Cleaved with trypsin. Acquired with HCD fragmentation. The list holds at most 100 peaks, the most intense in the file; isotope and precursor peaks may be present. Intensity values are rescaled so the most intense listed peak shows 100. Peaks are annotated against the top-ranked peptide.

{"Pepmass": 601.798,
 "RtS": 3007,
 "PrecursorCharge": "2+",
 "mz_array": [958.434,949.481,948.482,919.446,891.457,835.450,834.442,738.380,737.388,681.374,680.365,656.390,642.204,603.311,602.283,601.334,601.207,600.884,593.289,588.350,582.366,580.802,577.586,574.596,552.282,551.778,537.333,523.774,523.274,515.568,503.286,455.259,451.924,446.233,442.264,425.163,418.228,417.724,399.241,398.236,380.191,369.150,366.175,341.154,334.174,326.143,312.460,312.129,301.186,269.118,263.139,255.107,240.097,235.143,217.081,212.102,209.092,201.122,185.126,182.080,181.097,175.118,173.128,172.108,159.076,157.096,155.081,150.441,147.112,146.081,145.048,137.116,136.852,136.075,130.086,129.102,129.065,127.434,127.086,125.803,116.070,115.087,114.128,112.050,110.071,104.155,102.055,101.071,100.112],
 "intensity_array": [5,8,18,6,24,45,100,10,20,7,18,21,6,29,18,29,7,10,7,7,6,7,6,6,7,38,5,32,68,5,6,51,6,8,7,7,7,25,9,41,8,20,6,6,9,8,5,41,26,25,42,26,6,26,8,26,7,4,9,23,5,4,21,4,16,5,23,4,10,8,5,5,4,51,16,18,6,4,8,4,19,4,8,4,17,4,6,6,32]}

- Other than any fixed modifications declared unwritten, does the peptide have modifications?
  Yes. On the peptide: carbamylation on the N-terminus.

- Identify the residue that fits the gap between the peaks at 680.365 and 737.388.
  The two peaks differ by 57.023; this matches glycine (G), residue mass 57.021.

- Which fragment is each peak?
  147.112 (y1 +K); 301.186 (y3 +PG); 398.236 (y4 +P); 455.259 (y5 +G); 680.365 (y7 +PQ); 737.388 (y8 +G); 834.442 (y9 +P); 417.724 (y9^2); 891.457 (y10 +G); 446.233 (y10^2); 948.482 (y11 +G); 523.274 (y12^2 +P); 551.778 (y13^2 +G); 255.107 (b3 +[Carbamyl]-GGP); 312.129 (b4 +G); 369.150 (b5 +G); 129.102 (y1-H2O); 130.086 (y1-NH3); 341.154 (a5); 593.289 (precursor-NH3^2); 127.086 (int(GP-CO)); 155.081 (int(GP)); 212.102 (int(GPG)); 366.175 (int(PGGPG)); 380.191 (int(PGPQ)); 101.071 (Imm-Q); 399.241 (y4 M+1); 418.228 (y9^2 M+1); 523.774 (y12^2 M+1); 552.282 (y13^2 M+1); 681.374 (y7 M+1); 835.450 (y9 M+1); 949.481 (y11 M+1)

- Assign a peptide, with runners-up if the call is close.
  [Carbamyl]-GGPGGPGPQGPPGK
Match confidence: very strong, 99%

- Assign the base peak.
  What appears at m/z 834.442 is y9, namely the last 9 residues (PGPQGPPGK), charge 1+.

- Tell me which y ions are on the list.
  y1, y3, y4, y5, y7, y8, y9, y10, y11, y12 and y13.

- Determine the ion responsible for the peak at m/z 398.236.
  Identity of m/z 398.236: y4 - the last 4 residues (PPGK), charge 1+.

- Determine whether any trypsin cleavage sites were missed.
  None.